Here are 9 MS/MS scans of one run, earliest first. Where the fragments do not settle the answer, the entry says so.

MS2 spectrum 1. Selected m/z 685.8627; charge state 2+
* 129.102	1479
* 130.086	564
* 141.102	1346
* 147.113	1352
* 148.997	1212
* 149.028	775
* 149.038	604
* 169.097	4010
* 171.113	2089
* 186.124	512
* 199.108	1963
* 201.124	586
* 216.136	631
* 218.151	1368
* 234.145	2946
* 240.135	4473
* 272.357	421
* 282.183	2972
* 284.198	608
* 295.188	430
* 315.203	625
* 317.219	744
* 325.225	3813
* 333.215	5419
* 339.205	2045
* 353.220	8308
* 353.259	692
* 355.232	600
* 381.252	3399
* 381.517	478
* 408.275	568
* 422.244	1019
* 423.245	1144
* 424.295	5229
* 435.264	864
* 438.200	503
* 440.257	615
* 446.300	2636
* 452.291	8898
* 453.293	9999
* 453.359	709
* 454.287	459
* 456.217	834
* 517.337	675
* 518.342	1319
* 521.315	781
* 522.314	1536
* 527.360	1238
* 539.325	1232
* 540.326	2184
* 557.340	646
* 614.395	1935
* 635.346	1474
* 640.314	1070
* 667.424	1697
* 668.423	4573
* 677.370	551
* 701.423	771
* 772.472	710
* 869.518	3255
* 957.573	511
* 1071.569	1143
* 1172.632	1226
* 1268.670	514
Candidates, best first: {"TPTS[Formyl]SPASSPLVAK": "45%", "TPTSS[Formyl]PASSPLVAK": "45%"}
The doubt is over which residue is modified.
Observed mass: 1369.711 Da
Fragment assignments (best match):
y1 +K	147.11
y2 +A	218.15
y3 +V	317.22
y5 +PL	527.36
y6 +S	614.40
y7 +S	701.42
y8 +A	772.47
y9 +P	869.52
y9++	435.26
y11 +S[Formyl]S	1071.57
y12 +T	1172.63
y13++ +P	635.35
b2 +TP	199.11
y1-H2O	129.10
y1-NH3	130.09
y2-NH3	201.12
a2	171.11

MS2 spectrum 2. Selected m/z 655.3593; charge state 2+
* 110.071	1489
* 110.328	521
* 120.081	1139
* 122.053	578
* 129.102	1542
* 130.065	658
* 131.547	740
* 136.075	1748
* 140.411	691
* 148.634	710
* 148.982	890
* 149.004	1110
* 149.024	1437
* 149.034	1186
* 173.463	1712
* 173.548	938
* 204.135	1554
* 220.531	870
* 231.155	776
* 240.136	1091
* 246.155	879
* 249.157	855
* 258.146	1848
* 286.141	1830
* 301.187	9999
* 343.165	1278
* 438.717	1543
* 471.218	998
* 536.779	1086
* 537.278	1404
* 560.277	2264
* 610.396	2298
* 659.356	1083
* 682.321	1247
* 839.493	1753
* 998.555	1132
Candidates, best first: {"[Formyl]-GSLGQGTAPVLPGK": "25%"}
Observed mass: 1308.704 Da
Fragment assignments:
y2 +GK	204.14
y3 +P	301.19
y6 +PVL	610.40
y9 +GTA	839.49
b3 +[Formyl]-GSL	286.14
b4 +G	343.17
b5 +Q	471.22
y1-H2O	129.10
b8-H2O	682.32
a3	258.15

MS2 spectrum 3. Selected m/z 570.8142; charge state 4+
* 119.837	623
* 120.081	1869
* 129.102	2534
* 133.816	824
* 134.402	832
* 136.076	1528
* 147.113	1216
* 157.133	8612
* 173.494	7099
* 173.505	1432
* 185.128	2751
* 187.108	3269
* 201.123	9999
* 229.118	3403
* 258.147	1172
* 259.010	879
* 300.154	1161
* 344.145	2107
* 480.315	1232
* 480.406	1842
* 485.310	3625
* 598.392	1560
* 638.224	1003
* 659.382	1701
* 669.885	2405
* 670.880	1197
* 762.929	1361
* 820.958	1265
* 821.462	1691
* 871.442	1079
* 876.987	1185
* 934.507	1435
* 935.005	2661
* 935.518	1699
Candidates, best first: {"ALDIDLDK[Carboxymethyl]PLADSEKLPIQK": "35%"}
Observed mass: 2279.228 Da
Fragment assignments:
y1 +K	147.11
y4 +PIQ	485.31
y5 +L	598.39
y12++	669.89
y13++ +K[Carboxymethyl]	762.93
y15++ +LD	876.99
y16++ +D	934.51
b2 +AL	185.13
b3 +D	300.15
y1-H2O	129.10
y2-NH3	258.15
a2	157.13
int DID	344.15
y16++ iso1	935.01

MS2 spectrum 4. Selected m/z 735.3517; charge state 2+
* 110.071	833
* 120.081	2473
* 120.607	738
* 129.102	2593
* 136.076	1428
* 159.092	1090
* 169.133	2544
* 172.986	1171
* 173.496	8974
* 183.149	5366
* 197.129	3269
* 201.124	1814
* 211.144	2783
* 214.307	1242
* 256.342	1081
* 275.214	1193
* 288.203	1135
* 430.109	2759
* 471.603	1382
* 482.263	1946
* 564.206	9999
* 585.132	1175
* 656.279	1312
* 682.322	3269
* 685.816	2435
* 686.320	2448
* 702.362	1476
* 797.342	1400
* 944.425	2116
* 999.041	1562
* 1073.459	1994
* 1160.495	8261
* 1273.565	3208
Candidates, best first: {"VPLSEFDFS[Formyl]WSK": "45%", "VPLSEFDFSWS[Formyl]K": "45%"}
The doubt is over which residue is modified.
Observed mass: 1468.689 Da
Fragment assignments (best match):
y5	682.32
y6 +D	797.34
y7 +F	944.43
y8 +E	1073.46
y9 +S	1160.50
y10 +L	1273.57
y11++ +P	685.82
b2 +VP	197.13
y1-H2O	129.10
a2	169.13
int DFS[Formyl]W	564.21
imm. F	120.08
imm. W	159.09
y11++ iso1	686.32

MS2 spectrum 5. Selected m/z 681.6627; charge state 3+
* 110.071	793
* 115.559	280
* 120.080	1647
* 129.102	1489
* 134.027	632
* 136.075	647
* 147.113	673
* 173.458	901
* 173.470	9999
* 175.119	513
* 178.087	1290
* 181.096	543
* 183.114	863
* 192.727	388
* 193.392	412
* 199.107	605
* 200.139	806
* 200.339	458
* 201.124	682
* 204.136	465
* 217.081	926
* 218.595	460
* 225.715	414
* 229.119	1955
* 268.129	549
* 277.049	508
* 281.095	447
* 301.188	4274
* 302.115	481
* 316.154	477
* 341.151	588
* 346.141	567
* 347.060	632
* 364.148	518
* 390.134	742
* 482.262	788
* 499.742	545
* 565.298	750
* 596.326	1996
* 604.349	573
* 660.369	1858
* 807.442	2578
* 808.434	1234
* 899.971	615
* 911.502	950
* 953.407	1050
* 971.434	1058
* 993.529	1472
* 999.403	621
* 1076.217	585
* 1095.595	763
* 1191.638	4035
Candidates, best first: {"IDC[Carboxymethyl]FSEVPTSVFGEK[Carboxymethyl]LR": "35%"}
Observed mass: 2041.966 Da
Fragment assignments:
y1 +R	175.12
y5	660.37
y6 +F	807.44
y8 +SV	993.53
y10 +PT	1191.64
y10++	596.33
b2 +ID	229.12
b3 +C[Carboxymethyl]	390.13
a2	201.12
int FSE-H2O	346.14
int FSE	364.15
imm. F	120.08

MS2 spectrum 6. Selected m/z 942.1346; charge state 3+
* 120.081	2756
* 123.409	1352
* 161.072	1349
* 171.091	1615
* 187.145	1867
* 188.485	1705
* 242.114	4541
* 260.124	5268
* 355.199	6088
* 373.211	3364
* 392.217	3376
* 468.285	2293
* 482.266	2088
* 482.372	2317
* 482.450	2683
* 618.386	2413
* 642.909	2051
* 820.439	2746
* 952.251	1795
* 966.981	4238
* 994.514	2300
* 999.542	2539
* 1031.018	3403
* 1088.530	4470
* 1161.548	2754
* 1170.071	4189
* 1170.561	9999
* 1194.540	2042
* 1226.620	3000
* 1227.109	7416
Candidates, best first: no reliable match
Observed mass: 2823.382 Da

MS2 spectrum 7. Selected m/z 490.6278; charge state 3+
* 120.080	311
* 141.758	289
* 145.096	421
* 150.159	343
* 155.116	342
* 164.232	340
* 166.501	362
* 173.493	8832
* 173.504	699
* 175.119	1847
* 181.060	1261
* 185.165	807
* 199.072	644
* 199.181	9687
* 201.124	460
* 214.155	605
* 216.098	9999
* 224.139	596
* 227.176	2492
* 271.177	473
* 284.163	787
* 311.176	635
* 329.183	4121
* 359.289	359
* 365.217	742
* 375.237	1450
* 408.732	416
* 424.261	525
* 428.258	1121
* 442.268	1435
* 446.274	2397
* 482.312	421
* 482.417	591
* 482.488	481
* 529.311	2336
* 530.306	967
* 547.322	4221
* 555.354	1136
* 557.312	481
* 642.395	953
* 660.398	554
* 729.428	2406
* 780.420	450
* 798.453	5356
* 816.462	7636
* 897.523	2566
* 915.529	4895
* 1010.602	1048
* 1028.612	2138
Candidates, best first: {"LISQIVSS[Dehydrated]ITASLR": "85%"}
PTMs: dehydration on S8 | Molecular formula: C65H116N18O20 | Share of listed intensity explained: 78% | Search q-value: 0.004 | Observed mass: 1468.862 Da
Fragment assignments:
y1 +R	175.12
y3 +SL	375.24
y4 +A	446.27
y5 +T	547.32
y7 +S[Dehydrated]I	729.43
y7++	365.22
y8 +S	816.46
y8++	408.73
y9 +V	915.53
y10 +I	1028.61
b2 +LI	227.18
b4 +SQ	442.27
b5 +I	555.35
y2-NH3	271.18
y4-H2O	428.26
y5-H2O	529.31
y6-H2O	642.40
y8-H2O	798.45
y9-H2O	897.52
y10-H2O	1010.60
b4-H2O	424.26
a2	199.18
int IS	201.12
int SQ	216.10
int S[Dehydrated]IT	284.16
int ISQ	329.18

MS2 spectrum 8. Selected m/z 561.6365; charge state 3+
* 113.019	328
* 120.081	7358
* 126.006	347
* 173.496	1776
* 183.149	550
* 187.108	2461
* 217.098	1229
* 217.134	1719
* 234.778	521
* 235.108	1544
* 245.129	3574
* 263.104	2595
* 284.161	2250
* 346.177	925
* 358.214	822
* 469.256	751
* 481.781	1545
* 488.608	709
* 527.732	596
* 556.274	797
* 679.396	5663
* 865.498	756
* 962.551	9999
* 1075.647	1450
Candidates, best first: {"FDTPFLPK[Carboxymethyl]PLFFR": "75%"}
Observed mass: 1681.888 Da
Fragment assignments:
y3 +FFR	469.26
y5 +PL	679.40
y6 +K[Carboxymethyl]	865.50
y7 +P	962.55
y7++	481.78
b2 +FD	263.10
a2	235.11
int PF-CO	217.13
int PF	245.13
int PK[Carboxymethyl]	284.16
int TPF	346.18
int PFL	358.21
imm. F	120.08

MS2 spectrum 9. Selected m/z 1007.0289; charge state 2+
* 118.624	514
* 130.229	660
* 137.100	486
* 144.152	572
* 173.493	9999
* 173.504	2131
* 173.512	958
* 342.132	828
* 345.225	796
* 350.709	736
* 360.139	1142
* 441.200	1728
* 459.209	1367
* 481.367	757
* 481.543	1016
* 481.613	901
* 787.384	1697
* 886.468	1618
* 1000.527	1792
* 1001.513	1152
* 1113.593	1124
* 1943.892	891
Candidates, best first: {"[Formyl]-ETTVSQLLINPTDLDIGR": "40%"}
Observed mass: 2012.043 Da
Fragment assignments:
y3 +IGR	345.23
y8	886.47
y10 +IN	1113.59
b3 +[Formyl]-ETT	360.14
b4 +V	459.21
b7 +SQL	787.38
b3-H2O	342.13
b4-H2O	441.20

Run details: The biological material was derived from Homo sapiens. BioID proximity labelling in immortalized human podocytes with BirA-tagged RhoA, Rac1 and Cdc42 baits. Baits cover wild-type, nucleotide-free and constitutively active forms to map interactors of each nucleotide state. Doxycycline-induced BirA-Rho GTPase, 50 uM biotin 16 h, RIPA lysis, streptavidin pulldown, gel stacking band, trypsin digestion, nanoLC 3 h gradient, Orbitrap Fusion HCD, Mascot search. Experimental condition: material: immortalized podocytes, streptavidin pulldown. Protease: trypsin. The data come from Orbitrap Fusion.